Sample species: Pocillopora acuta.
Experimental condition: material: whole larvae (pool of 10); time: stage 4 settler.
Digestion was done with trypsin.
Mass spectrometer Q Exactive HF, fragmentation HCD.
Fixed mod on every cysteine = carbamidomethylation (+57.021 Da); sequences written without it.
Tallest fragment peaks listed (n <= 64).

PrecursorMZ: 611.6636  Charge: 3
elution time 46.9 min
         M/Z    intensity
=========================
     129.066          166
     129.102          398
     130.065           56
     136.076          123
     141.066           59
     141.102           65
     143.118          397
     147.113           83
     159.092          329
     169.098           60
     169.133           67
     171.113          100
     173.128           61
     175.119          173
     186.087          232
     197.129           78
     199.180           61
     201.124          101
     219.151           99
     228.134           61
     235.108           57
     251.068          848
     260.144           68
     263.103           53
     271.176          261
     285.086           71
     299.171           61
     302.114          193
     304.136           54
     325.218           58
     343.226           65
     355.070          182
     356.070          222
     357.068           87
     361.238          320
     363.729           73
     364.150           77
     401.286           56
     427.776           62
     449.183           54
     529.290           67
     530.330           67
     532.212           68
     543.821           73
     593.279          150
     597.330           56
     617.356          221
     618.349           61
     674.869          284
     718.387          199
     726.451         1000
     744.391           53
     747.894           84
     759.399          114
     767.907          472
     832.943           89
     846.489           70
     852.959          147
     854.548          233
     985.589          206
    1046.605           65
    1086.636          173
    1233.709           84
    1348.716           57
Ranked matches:
  GAGLWDFTMKPVELLR, probability 99%
PTMs: none | Theoretical neutral mass: 1831.9655 Da | Error: +1.9 ppm | Bonds covered: 12 of 15
Labelled peaks:
m/z 129.066: b2
m/z 143.118: internal-GL-CO
m/z 159.092: immonium W
m/z 169.133: internal-PV-CO
m/z 171.113: internal-GL
m/z 175.119: y1
m/z 186.087: b3
m/z 197.129: internal-PV
m/z 235.108: internal-DF-CO
m/z 260.144: internal-MK
m/z 263.103: internal-DF
m/z 271.176: y2-NH3
m/z 299.171: b4
m/z 302.114: internal-WD
m/z 363.729: y6²⁺
m/z 364.150: internal-DFT
m/z 401.286: y3
m/z 427.776: y7²⁺
m/z 449.183: internal-WDF
m/z 530.330: y4
m/z 543.821: y9²⁺
m/z 617.356: y10²⁺
m/z 674.869: y11²⁺
m/z 726.451: y6
m/z 759.399: y12-NH3²⁺
m/z 767.907: y12²⁺
m/z 852.959: y14²⁺
m/z 854.548: y7
m/z 985.589: y8
m/z 1086.636: y9
m/z 1233.709: y10
m/z 1348.716: y11